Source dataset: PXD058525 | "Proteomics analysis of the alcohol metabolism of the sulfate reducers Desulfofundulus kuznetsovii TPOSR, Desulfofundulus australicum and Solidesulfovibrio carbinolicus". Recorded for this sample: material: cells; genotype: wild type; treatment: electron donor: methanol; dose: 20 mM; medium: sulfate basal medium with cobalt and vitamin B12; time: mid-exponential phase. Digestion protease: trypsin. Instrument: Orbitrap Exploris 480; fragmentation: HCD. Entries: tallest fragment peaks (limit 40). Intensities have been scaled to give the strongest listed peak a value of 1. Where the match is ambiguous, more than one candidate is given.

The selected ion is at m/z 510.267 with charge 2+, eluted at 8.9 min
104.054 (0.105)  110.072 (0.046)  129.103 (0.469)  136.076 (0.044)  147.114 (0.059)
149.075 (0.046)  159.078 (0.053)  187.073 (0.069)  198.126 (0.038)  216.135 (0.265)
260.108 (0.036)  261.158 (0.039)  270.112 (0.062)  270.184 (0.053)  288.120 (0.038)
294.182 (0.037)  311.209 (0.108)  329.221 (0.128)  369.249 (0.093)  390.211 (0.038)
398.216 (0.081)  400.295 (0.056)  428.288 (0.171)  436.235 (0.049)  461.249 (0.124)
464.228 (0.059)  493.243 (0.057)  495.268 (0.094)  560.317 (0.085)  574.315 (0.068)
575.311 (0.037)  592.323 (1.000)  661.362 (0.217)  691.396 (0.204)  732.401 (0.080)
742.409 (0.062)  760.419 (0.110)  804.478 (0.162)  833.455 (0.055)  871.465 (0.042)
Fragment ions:
a2 159.078
b2 187.073
b3-H2O 270.112
b3 288.120
y3 390.211
y4 461.249
y5 560.317
y6 661.362
y7 732.401
y8 833.455
Leading candidate: GETATVANTR
Match probability: 0.90
Other possibilities: none in contention
PTMs: none
Monoisotopic mass: 1018.5043 Da
Share of listed intensity explained: 18%
Bonds covered: 6 of 9
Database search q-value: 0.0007
Neutral mass: 1018.519 Da
Residues whose order the peaks leave open: G1-E2, N8-R10